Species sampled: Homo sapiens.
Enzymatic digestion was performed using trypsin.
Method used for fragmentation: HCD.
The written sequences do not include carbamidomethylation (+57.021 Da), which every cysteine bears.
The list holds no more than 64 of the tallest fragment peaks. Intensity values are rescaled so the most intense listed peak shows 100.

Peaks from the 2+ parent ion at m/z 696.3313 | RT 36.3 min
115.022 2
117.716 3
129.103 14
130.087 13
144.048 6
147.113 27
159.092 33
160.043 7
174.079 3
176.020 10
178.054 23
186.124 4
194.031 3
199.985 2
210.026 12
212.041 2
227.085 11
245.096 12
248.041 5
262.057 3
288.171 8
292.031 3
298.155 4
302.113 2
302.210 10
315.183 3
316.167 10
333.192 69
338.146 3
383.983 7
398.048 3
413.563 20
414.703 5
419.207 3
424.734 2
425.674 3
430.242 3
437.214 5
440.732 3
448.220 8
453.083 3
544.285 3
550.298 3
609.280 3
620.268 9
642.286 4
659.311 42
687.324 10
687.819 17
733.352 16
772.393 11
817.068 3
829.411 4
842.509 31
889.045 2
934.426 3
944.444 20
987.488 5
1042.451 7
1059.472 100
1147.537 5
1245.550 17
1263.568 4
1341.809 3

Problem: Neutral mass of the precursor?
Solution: It is 1390.648 Da, since (m/z − 1.00728) × 2 gives that value.

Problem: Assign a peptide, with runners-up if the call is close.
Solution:
#1 RSSVNDIGDDWK | confident

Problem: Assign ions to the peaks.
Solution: 129.103 is y1-18, 130.087 is y1-17, 147.113 is y1, 159.092 is immonium W, 302.113 is int. DW, 315.183 is y2-18, 316.167 is y2-17, 333.192 is y2, 430.242 is b4, 448.220 is y3, 544.285 is b5, 609.280 is y11-18(2+), 620.268 is y5, 642.286 is b6-17, 659.311 is b6, 687.324 is precursor-18(2+), 687.819 is precursor-17(2+), 733.352 is y6, 772.393 is b7, 829.411 is b8, 944.444 is b9, 1042.451 is b10-17, 1059.472 is b10, 1245.550 is b11